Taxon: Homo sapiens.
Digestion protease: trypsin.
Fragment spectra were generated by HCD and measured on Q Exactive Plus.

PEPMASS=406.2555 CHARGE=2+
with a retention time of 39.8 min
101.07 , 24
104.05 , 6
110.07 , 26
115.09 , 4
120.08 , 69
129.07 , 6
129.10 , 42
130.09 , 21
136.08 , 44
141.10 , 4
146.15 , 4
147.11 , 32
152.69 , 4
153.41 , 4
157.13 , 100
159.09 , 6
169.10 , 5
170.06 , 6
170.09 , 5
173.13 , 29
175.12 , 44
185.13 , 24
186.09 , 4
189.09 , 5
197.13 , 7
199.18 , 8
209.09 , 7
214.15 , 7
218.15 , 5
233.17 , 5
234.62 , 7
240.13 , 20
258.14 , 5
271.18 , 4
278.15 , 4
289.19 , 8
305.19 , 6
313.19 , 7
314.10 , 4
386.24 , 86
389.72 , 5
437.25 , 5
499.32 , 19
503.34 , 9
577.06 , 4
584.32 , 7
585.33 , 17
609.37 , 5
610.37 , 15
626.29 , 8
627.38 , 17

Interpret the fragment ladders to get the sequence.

Charge 2+ and m/z 406.2555 put the neutral mass of the precursor at 810.496 Da.

Reading from the C-terminal end, the y series starts at water plus a proton (19.018):
y1 147.11: +128.09 = K
y2 218.15: +71.04 = A
y3 289.19: +71.04 = A
y4 386.24: +97.05 = P
y5 499.32: +113.08 = L/I
y6 627.38: +128.06 = Q
Spacing between the final y ion and MH+: 184.12 = a gap that may be A + L/I (this step gives no order)

Starting from a proton (1.007), the b series reads from the N-terminus:
b2 185.13: +184.12 = a gap that may be A + L/I (this step gives no order)
b3 313.19: +128.06 = Q

Putting the steps together: {184.12}QLPAAK. This is not a full sequence. Each L may be isoleucine.

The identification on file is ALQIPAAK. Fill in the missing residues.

Gap 184.12 -> AL (184.121)
Whole peptide: calculated 810.496 Da, measured 810.496.

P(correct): 99%
Interpreted peaks: 147.11 -> y1; 218.15 -> y2; 289.19 -> y3; 386.24 -> y4; 499.32 -> y5; 627.38 -> y6; 185.13 -> b2; 313.19 -> b3; 129.10 -> y1-H2O; 130.09 -> y1-NH3; 271.18 -> y3-H2O; 157.13 -> a2; 141.10 -> internal PA-CO; 169.10 -> internal PA; 240.13 -> internal PAA; 101.07 -> immonium Q